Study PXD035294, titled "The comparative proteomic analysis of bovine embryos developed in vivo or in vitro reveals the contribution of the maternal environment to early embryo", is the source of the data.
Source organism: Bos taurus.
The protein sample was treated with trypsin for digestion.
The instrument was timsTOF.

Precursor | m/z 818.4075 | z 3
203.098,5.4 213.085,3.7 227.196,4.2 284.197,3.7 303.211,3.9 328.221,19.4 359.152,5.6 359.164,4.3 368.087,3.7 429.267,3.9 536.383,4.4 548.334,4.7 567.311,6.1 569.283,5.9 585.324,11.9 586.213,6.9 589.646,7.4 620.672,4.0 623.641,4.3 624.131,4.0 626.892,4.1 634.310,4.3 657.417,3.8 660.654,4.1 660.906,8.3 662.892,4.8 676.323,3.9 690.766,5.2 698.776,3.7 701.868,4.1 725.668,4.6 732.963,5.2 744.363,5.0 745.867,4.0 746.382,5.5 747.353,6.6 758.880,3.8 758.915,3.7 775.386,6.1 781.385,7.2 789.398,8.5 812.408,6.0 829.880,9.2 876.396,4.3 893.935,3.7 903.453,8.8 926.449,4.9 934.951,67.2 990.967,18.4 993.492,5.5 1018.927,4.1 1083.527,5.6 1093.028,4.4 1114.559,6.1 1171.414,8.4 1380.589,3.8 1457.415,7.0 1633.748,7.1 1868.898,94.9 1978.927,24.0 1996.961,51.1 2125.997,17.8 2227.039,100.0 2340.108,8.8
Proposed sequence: LLTEQPLFIEM[+15.9949]EGFLEEDRK [99%]
Precursor mass error: -7.7 ppm
Bonds covered: 10 of 19
Protein match: NACHT domain-containing protein (LOC100301263, G3N2C1)
Protein's organism: Bos taurus
Order not fixed by the main ion series: P6-L7, F8-E12, G13-F14, E16-D18, R19-K20
Interpreted peaks: 303.211 (y2), 676.323 (y5), 789.398 (y6), 993.492 (y8), 829.880 (y13++), 1868.898 (y15), 934.951 (y15++), 1996.961 (y16), 2125.997 (y17), 2227.039 (y18), 2340.108 (y19), 328.221 (b3), 585.324 (b5), 1380.589 (y11-H2O), 747.353 (y12-H2O++), 926.449 (y15-NH3++), 1978.927 (y16-H2O), 567.311 (b5-H2O), 812.408 (p-H2O+++), 359.152 (internal TEQ)